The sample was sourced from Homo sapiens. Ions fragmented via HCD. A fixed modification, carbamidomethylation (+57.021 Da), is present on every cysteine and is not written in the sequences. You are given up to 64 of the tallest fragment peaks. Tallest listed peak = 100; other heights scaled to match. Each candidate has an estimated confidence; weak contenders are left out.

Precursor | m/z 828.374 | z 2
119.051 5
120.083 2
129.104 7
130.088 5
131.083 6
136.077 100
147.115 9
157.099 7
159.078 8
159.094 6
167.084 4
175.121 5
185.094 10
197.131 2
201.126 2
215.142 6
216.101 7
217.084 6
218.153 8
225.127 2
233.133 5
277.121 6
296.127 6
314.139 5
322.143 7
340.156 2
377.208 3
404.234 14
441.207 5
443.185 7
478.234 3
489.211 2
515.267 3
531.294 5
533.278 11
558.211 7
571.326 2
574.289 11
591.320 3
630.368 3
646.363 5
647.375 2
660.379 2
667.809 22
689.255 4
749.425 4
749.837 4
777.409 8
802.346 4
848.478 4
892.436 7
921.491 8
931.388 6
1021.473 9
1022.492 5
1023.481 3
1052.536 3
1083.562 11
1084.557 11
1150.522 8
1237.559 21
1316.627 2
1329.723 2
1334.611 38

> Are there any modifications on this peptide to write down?
Negative.

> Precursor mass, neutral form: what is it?
Take the m/z, subtract 1.00728, multiply what remains by 2, and you get 1654.733 Da.

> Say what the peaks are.
* 129.104 = y1-H2O+
* 130.088 = y1-NH3+
* 131.083 = a2+
* 136.077 = immonium Y
* 147.115 = y1+
* 157.099 = internal-PS-CO
* 159.078 = b2+
* 159.094 = immonium W
* 167.084 = internal-PS-H2O
* 185.094 = internal-PS
* 201.126 = y2-NH3+
* 217.084 = internal-SE
* 218.153 = y2+
* 296.127 = internal-PSE-H2O
* 314.139 = internal-PSE
* 322.143 = b3+
* 404.234 = y3+
* 443.185 = internal-PSEE
* 489.211 = internal-EDMI
* 515.267 = y4-H2O+
* 533.278 = y4+
* 558.211 = internal-PSEED
* 646.363 = y5+
* 667.809 = y11++
* 689.255 = internal-PSEEDM
* 777.409 = y6+
* 892.436 = y7+
* 1021.473 = y8+
* 1150.522 = y9+
* 1237.559 = y10+
* 1334.611 = y11+

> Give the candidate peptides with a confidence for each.
1. SAYPSEEDMIEWAK, 0.99

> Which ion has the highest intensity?
The peak at m/z 136.077 comes from immonium Y, that is, the immonium ion of tyrosine.

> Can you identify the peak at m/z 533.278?
That peak, m/z 533.278, is y4+: the last 4 residues (EWAK), charge 1+.

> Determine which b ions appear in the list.
b2 and b3.

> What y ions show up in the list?
y1, y2, y3, y4, y5, y6, y7, y8, y9, y10 and y11.